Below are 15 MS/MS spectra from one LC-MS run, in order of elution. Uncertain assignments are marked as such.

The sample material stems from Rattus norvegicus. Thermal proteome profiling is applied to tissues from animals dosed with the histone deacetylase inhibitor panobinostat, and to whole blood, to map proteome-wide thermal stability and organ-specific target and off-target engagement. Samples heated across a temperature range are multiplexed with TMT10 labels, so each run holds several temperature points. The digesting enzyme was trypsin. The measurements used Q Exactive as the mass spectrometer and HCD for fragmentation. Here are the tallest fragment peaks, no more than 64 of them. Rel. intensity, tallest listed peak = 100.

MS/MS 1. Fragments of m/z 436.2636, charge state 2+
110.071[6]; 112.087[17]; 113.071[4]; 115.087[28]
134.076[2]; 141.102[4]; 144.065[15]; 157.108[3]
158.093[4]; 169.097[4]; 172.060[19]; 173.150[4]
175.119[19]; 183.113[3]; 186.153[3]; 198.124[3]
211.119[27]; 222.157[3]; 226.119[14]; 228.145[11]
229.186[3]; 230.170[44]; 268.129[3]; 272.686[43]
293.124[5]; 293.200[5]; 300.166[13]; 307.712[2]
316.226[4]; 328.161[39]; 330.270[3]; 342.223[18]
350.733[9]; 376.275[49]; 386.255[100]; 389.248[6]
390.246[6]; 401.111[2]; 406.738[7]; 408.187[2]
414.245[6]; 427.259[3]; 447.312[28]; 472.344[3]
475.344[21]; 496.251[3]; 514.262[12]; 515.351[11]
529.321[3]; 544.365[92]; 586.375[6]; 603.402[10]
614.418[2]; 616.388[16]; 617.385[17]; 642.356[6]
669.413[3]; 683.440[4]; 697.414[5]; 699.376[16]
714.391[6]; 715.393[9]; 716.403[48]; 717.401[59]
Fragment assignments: no assignments
Best hit: no confident match
Neutral mass: 870.513 Da

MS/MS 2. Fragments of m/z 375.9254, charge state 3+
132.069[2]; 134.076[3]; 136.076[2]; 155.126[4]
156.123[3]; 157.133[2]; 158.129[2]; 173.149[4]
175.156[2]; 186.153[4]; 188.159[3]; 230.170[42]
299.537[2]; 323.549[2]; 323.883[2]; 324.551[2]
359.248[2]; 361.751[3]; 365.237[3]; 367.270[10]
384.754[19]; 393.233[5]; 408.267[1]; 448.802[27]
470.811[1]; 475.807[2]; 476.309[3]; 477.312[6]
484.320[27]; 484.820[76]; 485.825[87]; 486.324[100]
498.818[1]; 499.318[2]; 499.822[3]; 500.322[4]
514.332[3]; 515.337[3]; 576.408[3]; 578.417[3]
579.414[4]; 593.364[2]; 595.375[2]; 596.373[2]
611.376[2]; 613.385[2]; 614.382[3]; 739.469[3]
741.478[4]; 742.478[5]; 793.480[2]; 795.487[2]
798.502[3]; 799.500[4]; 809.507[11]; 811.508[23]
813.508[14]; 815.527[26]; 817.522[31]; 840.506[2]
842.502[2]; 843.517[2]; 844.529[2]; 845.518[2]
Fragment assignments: no assignments
Best hit: none found
Neutral mass: 1124.754 Da

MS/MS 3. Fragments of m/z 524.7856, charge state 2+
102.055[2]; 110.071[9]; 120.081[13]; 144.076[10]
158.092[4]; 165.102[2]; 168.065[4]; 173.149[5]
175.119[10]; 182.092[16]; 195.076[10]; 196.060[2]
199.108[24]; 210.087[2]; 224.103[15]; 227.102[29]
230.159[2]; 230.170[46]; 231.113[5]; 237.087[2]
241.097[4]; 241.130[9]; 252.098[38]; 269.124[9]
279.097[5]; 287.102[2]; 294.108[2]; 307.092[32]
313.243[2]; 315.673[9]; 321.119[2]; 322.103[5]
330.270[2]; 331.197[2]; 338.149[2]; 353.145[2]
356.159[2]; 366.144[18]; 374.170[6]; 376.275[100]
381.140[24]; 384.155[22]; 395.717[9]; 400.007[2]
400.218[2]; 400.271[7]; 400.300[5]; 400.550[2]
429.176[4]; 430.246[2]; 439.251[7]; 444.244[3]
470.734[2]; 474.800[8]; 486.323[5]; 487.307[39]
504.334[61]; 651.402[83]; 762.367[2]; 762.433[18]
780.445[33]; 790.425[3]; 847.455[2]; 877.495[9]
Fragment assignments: no assignments
Best hit: unknown
Neutral mass: 1047.557 Da

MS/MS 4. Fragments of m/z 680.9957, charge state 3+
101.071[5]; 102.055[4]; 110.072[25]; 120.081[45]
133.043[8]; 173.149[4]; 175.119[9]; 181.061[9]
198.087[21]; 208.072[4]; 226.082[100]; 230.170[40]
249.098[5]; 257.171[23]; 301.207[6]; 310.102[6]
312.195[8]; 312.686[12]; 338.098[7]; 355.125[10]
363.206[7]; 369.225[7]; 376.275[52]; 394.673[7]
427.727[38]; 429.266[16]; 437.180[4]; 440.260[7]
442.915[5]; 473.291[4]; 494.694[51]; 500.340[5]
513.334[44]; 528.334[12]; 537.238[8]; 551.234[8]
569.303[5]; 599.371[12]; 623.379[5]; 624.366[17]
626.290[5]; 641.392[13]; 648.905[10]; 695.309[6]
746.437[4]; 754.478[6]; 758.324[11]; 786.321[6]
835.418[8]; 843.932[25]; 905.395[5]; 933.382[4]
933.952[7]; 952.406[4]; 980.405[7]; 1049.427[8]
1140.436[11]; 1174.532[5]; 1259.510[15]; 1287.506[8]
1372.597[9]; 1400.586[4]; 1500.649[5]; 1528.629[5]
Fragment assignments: no assignments
Best hit: none found
Neutral mass: 2039.965 Da

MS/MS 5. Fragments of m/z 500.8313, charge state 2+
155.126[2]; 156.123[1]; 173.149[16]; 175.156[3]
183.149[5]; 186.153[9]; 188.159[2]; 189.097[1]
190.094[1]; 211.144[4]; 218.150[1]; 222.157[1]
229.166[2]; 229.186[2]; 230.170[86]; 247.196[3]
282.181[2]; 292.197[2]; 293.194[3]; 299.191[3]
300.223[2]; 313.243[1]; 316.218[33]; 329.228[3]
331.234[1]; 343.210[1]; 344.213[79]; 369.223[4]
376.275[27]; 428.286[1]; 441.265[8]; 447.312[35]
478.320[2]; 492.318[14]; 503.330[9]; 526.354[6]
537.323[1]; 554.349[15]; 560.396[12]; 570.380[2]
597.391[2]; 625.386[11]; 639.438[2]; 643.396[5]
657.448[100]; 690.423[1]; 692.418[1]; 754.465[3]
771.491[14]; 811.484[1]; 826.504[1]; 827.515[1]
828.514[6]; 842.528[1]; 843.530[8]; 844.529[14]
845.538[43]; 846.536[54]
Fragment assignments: no assignments
Best hit: unknown
Neutral mass: 999.648 Da

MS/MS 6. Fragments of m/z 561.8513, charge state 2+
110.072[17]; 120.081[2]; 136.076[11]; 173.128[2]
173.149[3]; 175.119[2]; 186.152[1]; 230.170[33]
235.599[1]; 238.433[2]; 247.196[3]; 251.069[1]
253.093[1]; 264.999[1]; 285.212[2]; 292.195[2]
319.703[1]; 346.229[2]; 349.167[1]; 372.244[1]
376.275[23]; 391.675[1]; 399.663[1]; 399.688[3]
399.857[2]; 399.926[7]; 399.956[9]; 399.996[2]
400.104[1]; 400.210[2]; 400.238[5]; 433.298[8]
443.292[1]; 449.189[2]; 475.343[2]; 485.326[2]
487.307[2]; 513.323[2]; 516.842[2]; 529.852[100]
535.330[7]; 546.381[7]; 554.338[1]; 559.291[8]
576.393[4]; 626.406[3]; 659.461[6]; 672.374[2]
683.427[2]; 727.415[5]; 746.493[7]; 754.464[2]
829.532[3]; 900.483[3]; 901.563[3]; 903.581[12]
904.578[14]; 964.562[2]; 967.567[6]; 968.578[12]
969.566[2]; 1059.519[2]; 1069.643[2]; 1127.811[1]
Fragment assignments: no assignments
Best hit: unknown
Neutral mass: 1121.688 Da

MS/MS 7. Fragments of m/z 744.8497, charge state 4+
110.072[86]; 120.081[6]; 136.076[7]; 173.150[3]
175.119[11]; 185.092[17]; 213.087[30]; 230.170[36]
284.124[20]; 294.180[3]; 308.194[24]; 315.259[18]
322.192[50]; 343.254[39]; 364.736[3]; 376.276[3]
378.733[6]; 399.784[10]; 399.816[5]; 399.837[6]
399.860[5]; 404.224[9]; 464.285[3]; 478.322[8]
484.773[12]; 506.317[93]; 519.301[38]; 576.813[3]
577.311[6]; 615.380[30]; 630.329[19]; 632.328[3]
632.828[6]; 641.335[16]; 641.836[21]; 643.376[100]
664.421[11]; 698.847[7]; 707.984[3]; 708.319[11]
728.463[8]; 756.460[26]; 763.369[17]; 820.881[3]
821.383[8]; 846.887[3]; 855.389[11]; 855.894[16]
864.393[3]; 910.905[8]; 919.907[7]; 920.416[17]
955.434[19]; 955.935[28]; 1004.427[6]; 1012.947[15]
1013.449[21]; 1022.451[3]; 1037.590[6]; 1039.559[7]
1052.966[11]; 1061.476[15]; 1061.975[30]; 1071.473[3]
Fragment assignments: no assignments
Best hit: no peptide assigned
Neutral mass: 2975.370 Da

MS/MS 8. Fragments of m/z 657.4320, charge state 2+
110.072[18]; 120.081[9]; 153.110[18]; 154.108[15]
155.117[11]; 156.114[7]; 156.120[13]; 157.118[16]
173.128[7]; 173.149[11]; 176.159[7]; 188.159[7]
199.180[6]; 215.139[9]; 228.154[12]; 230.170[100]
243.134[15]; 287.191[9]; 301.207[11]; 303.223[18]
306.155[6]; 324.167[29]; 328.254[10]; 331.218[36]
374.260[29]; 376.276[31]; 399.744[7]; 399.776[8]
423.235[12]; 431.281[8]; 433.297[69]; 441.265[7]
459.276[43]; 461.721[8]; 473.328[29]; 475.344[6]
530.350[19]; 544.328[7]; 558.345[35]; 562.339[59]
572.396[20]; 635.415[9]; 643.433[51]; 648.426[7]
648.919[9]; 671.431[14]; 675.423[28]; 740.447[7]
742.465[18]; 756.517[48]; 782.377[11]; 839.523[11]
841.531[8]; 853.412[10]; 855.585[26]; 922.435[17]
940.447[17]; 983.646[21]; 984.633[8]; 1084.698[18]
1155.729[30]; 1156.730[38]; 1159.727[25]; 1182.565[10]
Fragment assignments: no assignments
Best hit: none found
Neutral mass: 1312.849 Da

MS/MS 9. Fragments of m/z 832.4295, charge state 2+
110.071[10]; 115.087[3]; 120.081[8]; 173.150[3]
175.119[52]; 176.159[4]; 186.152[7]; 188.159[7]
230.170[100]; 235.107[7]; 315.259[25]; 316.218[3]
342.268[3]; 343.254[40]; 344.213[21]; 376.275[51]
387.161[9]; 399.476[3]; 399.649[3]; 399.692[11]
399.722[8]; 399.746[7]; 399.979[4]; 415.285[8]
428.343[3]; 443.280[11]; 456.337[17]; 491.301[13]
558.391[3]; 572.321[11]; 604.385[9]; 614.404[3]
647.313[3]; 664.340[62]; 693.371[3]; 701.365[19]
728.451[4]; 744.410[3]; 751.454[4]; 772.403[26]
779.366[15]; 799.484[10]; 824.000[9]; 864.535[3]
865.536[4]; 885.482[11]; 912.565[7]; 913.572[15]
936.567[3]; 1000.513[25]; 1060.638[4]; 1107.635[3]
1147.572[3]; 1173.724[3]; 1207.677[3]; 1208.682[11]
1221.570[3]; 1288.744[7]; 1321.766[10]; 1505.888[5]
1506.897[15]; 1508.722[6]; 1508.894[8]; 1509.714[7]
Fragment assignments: no assignments
Best hit: not identified
Neutral mass: 1662.844 Da
A peptide near this m/z would explain some peaks: [+229.1629]-IITGNALFIDK[+229.1629] [z=2] - y1 376.275, b2 456.337, y2 491.301, y3 604.385, b4 614.404, b5 728.451, y4 751.454, b6 799.484, y5 864.535, b7 912.565

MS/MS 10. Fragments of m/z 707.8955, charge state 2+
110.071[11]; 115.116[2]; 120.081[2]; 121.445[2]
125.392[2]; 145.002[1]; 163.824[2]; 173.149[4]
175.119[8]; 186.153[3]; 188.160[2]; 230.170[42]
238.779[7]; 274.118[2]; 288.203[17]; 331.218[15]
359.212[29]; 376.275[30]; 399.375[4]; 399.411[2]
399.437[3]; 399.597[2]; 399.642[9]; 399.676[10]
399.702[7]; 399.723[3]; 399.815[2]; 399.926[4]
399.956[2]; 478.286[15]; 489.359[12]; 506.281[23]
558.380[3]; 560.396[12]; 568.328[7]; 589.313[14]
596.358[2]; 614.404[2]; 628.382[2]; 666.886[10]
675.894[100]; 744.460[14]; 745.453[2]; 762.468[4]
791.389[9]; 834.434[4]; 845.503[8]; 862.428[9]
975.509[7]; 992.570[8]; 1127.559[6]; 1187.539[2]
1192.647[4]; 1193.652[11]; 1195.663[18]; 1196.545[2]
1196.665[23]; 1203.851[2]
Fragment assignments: no assignments
Best hit: not identified
Neutral mass: 1413.776 Da

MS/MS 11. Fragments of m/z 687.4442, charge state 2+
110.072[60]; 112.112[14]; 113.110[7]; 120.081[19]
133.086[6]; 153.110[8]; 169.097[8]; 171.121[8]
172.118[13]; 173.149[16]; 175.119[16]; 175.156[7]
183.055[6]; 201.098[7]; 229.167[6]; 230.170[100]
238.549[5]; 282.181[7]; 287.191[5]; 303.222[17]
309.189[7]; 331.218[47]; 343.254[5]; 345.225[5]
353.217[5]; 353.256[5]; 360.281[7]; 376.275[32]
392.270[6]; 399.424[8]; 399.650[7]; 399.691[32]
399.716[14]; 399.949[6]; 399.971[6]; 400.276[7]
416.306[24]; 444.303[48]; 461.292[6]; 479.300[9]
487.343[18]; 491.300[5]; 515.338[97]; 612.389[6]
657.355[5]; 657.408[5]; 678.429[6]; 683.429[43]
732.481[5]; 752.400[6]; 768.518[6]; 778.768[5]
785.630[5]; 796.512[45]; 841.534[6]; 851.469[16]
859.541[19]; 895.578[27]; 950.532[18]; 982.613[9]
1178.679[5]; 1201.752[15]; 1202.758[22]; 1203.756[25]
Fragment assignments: no assignments
Best hit: none found
Neutral mass: 1372.874 Da

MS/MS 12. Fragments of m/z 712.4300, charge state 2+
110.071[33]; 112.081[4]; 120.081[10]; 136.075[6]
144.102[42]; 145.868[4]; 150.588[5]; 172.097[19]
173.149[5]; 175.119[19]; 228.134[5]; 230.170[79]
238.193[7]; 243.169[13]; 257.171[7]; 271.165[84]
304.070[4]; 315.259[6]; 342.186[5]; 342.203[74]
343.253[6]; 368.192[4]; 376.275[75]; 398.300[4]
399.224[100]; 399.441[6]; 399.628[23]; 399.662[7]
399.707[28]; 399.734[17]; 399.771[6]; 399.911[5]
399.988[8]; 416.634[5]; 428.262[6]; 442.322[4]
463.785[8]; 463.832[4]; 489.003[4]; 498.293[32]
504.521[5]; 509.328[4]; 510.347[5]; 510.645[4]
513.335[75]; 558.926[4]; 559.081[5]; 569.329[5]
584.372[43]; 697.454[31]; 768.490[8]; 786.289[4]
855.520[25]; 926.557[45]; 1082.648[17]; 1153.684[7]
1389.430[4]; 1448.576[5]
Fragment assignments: no assignments
Best hit: unassigned
Neutral mass: 1422.845 Da

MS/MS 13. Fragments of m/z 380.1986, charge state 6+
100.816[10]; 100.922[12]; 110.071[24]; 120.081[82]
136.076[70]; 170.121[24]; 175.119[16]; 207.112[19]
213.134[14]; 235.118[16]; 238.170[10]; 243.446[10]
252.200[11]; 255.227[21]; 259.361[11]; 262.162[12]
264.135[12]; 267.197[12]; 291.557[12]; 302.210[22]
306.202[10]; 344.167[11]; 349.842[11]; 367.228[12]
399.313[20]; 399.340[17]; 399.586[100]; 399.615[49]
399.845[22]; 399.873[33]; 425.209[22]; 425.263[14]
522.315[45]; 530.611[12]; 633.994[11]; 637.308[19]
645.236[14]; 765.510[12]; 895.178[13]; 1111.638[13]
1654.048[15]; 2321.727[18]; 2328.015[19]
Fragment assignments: no assignments
Best hit: not identified
Neutral mass: 2275.148 Da

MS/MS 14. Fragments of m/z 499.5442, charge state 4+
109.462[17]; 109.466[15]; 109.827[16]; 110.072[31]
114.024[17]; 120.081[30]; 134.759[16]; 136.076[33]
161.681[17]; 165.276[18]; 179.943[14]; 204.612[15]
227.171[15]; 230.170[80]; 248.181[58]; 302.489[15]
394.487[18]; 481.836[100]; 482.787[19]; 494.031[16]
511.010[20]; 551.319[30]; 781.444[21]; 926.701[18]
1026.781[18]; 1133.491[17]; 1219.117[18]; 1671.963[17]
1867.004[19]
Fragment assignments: no assignments
Best hit: no peptide assigned
Neutral mass: 1994.148 Da

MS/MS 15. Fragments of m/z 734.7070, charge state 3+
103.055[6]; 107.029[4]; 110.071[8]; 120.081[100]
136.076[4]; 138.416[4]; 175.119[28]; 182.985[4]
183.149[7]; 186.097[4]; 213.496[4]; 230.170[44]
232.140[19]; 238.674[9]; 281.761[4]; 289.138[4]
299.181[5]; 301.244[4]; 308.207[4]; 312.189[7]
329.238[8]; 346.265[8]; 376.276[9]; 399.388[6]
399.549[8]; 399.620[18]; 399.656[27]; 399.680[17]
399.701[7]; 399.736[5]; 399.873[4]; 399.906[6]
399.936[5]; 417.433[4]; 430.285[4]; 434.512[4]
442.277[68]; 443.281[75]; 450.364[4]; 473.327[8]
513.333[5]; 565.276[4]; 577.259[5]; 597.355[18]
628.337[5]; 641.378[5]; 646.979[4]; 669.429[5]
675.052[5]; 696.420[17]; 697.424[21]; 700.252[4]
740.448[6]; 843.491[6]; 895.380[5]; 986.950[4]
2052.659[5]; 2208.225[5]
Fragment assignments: no assignments
Best hit: not identified
Neutral mass: 2201.099 Da